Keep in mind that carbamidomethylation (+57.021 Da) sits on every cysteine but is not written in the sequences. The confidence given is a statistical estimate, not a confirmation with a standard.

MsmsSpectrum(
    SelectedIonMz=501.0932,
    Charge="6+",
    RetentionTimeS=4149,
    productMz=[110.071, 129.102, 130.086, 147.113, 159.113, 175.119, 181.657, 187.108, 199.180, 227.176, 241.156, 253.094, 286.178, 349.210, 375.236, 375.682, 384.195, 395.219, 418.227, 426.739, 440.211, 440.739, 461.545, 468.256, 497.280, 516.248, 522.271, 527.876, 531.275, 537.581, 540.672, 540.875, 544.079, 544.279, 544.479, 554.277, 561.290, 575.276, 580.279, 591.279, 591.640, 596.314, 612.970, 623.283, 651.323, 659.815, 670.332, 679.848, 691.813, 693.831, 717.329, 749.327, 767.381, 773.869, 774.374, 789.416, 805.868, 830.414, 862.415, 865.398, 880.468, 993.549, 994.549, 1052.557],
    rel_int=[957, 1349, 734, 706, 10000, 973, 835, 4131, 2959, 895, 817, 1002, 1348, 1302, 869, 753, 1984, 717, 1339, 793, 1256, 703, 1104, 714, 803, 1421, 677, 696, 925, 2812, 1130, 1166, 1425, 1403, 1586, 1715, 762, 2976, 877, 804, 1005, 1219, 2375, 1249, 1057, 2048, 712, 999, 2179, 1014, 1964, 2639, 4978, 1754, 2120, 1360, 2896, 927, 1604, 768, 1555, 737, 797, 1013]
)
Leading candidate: SVVPVRDQNGLLILDHDEHM[Oxidation]RPDTTK, 90%
Molecular formula: C127H209N39O43S | Theoretical neutral mass: 3000.5087 Da | Explained intensity: 60% | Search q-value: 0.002 | Protein match: Putative acyltransferase Rv0859 (fadA, O53871) | Residues: 190-215 | Species: Mycobacterium tuberculosis | Measured neutral mass: 3000.516 Da | Order taken from the database: S1-V2, P4-G10, D17-R21, P22-D23
Peak labels:
110.071 → imm H
129.102 → y1-H2O
130.086 → y1-NH3
147.113 → y1
159.113 → a2
187.108 → b2
199.180 → LL-CO internal
227.176 → LL internal
253.094 → DH internal
286.178 → b3
349.210 → y3
461.545 → y11+++
468.256 → PVRD internal
537.581 → y13+++
561.290 → y5
575.276 → y14+++
591.279 → y10-CH4SO++
596.314 → PVRDQ internal
612.970 → y15+++
623.283 → y10++
659.815 → y11-CH4SO++
691.813 → y11++
717.329 → y12-CH4SO++
749.327 → y12++
773.869 → y13-CH4SO++
774.374 → y13-CH4SO++ isotope
805.868 → y13++
830.414 → y14-CH4SO++
862.415 → y14++
1052.557 → b10

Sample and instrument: Sample from Mycobacterium tuberculosis H37Rv. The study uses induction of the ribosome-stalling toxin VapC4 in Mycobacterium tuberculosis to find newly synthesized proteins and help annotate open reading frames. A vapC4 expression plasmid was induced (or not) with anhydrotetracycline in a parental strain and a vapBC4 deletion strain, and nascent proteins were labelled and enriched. Protease used: trypsin. The mass spectrometer used for acquisition was Orbitrap Eclipse.